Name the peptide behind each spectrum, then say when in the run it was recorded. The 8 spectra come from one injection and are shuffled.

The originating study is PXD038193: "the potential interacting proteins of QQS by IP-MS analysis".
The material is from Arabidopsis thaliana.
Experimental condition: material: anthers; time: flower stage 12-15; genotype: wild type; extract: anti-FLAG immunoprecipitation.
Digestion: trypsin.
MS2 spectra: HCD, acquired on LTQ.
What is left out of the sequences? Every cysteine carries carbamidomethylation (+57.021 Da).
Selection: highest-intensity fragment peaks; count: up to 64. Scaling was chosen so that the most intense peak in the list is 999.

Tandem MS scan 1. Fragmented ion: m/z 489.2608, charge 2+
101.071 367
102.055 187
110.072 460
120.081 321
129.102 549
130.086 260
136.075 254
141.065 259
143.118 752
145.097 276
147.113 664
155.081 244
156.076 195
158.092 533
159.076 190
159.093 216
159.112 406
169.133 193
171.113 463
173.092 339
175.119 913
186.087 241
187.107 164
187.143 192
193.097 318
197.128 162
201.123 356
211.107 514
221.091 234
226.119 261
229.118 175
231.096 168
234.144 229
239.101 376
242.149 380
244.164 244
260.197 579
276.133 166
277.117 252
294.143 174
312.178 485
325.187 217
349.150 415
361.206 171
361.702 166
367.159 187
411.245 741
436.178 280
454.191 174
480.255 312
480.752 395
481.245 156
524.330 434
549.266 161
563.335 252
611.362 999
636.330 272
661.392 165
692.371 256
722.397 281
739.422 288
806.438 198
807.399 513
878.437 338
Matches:
  VADEFIQR | probable
Matched peaks:
- 101.071: imm Q
- 102.055: imm E
- 120.081: imm F
- 143.118: a2
- 158.092: y1-NH3
- 171.113: b2
- 175.119: y1
- 480.255: prec-H2O^2+
- 563.335: y4
- 692.371: y5
- 807.399: y6
- 878.437: y7
Elution time: 18.7 minutes

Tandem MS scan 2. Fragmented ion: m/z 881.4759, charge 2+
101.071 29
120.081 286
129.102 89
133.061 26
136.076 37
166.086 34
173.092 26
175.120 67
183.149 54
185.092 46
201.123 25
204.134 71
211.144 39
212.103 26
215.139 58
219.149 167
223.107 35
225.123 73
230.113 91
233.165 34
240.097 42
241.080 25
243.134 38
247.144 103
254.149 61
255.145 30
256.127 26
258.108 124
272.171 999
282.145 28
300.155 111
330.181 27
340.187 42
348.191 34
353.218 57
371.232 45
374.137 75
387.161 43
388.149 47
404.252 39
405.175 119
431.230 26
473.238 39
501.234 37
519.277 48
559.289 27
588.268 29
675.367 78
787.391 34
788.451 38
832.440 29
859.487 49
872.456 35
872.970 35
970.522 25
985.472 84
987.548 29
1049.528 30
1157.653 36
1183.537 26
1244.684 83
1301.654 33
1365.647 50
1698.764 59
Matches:
  QEFISGLQALGVDSIGK | secure
Matched peaks:
- 101.071: a1
- 120.081: imm F
- 129.102: y1-H2O
- 204.134: y2
- 230.113: a2
- 240.097: b2-H2O
- 241.080: b2-NH3
- 258.108: b2
- 330.181: int FIS-H2O
- 348.191: int FIS
- 371.232: int ISGL
- 388.149: b3-NH3
- 404.252: y4
- 405.175: b3
- 501.234: b4-NH3
- 519.277: y5
- 588.268: b5-NH3
- 675.367: y7
- 788.451: y8
- 859.487: y9
- 970.522: y10-NH3
- 987.548: y10
- 1157.653: y12
- 1244.684: y13
Elution time: 51.0 minutes

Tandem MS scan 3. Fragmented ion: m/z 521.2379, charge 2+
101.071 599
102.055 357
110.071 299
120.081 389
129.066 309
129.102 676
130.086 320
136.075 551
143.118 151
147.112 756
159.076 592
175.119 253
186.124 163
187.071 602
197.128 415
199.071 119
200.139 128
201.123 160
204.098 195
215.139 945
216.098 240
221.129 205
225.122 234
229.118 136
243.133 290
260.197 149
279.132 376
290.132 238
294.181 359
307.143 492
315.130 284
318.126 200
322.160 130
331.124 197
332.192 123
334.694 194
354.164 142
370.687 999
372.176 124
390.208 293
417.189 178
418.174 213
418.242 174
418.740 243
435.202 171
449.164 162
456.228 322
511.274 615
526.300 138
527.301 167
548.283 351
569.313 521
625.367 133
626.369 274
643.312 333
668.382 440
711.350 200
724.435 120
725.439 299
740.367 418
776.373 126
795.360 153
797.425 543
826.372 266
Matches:
  TNDYLQCK | secure
Matched peaks:
- 101.071: imm Q
- 129.102: y1-H2O
- 130.086: y1-NH3
- 136.075: imm Y
- 147.112: y1
- 199.071: b2-NH3
- 216.098: b2
- 307.143: y2
- 331.124: b3
- 417.189: y3-H2O
- 418.174: y3-NH3
- 435.202: y3
- 548.283: y4
- 711.350: y5
- 826.372: y6
Probable co-eluting peptide: DAQVVHELK [z=2] - b2 187.071, y2 260.197, b3 315.130, y4 526.300, y5 625.367, y6 724.435
Elution time: 11.9 minutes

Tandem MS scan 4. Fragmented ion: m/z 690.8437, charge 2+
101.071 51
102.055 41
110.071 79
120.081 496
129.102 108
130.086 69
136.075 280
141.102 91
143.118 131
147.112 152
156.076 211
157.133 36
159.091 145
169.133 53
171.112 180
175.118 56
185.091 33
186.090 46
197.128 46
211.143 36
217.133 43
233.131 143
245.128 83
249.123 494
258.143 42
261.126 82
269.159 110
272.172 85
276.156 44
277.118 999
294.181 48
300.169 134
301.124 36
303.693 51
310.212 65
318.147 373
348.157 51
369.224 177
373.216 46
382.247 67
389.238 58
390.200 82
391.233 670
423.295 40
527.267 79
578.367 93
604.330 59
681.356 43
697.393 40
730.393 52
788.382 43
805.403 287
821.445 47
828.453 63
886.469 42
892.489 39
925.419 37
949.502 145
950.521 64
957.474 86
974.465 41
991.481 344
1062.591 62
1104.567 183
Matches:
  FEIWNSSQLEK | secure
Matched peaks:
- 101.071: imm Q
- 102.055: imm E
- 120.081: imm F
- 129.102: y1-H2O
- 130.086: y1-NH3
- 147.112: y1
- 159.091: imm W
- 249.123: a2
- 258.143: y2-H2O
- 276.156: y2
- 277.118: b2
- 300.169: int IW
- 389.238: y3
- 390.200: b3
- 604.330: y5
- 788.382: y7-NH3
- 805.403: y7
- 991.481: y8
- 1104.567: y9
Elution time: 39.9 minutes

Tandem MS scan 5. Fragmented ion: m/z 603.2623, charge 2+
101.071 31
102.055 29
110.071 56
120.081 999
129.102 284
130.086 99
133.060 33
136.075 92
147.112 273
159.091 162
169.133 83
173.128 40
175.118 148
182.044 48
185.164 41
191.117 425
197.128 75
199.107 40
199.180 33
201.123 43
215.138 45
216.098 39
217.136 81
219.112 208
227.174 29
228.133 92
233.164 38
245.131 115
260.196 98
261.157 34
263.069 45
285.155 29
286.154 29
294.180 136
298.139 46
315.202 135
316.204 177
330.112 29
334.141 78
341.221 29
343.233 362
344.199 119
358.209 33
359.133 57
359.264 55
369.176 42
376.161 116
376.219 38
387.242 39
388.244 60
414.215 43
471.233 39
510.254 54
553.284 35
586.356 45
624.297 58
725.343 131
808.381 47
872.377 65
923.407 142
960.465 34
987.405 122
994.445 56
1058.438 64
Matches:
  FADM(ox)TNSEFK | secure
Matched peaks:
- 102.055: imm E
- 120.081: imm F
- 129.102: y1-H2O
- 130.086: y1-NH3
- 147.112: y1
- 191.117: a2
- 216.098: int TN
- 219.112: b2
- 263.069: int DM(ox)
- 294.180: y2
- 334.141: b3
- 510.254: y4
- 624.297: y5
- 725.343: y6
- 808.381: y7-CH4SO
- 872.377: y7
- 923.407: y8-CH4SO
- 987.405: y8
- 994.445: y9-CH4SO
- 1058.438: y9
Elution time: 15.7 minutes

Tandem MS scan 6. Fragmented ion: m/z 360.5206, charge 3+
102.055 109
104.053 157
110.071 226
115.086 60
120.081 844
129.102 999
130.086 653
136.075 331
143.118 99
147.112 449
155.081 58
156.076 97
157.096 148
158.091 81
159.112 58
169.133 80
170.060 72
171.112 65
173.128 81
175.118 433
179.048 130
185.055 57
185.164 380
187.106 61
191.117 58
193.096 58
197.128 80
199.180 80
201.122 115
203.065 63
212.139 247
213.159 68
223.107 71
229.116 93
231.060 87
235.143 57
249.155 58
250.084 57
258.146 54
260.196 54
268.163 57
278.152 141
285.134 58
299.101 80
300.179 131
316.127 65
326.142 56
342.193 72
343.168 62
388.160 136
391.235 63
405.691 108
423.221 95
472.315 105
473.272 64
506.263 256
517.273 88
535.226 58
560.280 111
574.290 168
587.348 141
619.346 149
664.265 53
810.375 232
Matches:
  LGVSYHFEK | secure
Matched peaks:
- 102.055: imm E
- 110.071: imm H
- 120.081: imm F
- 129.102: y1-H2O
- 130.086: y1-NH3
- 136.075: imm Y
- 143.118: a2
- 147.112: y1
- 171.112: b2
- 258.146: y2-H2O
- 388.160: int SYH
- 405.691: y6^2+
- 423.221: y3
- 535.226: int SYHF
- 560.280: y4
- 810.375: y6
Elution time: 21.8 minutes

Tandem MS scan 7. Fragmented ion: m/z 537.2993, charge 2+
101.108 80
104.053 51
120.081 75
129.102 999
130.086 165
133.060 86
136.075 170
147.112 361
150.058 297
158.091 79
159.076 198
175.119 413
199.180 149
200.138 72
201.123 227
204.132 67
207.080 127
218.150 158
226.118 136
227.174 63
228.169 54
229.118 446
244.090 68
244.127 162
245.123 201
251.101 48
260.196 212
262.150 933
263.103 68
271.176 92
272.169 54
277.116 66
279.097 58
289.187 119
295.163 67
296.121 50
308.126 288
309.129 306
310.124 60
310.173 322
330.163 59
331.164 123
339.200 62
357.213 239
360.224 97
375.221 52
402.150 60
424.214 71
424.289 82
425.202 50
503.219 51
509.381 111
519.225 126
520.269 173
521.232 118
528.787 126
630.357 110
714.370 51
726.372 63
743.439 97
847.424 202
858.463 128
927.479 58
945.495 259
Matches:
  KSDLGNVAAAK | secure
Matched peaks:
- 101.108: a1
- 129.102: y1-H2O
- 130.086: y1-NH3
- 147.112: y1
- 200.138: y2-H2O
- 201.123: y2-NH3
- 218.150: y2
- 271.176: y3-H2O
- 289.187: y3
- 331.164: b3
- 360.224: y4
- 528.787: prec-NH3^2+
- 630.357: y7
- 714.370: b7
- 743.439: y8
- 858.463: y9
- 927.479: b10
- 945.495: y10
Elution time: 8.6 minutes

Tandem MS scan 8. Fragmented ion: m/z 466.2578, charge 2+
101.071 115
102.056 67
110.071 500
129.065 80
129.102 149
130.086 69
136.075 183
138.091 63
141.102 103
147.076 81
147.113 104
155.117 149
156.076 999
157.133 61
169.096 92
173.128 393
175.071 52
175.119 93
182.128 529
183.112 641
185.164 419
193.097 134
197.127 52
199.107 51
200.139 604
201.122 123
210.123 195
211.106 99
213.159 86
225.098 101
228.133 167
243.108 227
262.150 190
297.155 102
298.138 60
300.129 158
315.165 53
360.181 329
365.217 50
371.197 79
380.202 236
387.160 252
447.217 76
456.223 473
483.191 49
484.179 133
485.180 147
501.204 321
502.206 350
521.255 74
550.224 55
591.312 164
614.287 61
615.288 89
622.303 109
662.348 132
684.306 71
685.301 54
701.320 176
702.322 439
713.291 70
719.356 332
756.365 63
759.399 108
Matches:
  VIPTTSGEK | secure
Matched peaks:
- 102.056: imm E
- 129.102: y1-H2O
- 130.086: y1-NH3
- 147.113: y1
- 185.164: a2
- 213.159: b2
- 315.165: y3-H2O
- 360.181: y7^2+
- 521.255: y5
- 622.303: y6
- 702.322: y7-NH3
- 719.356: y7
Elution time: 8.5 minutes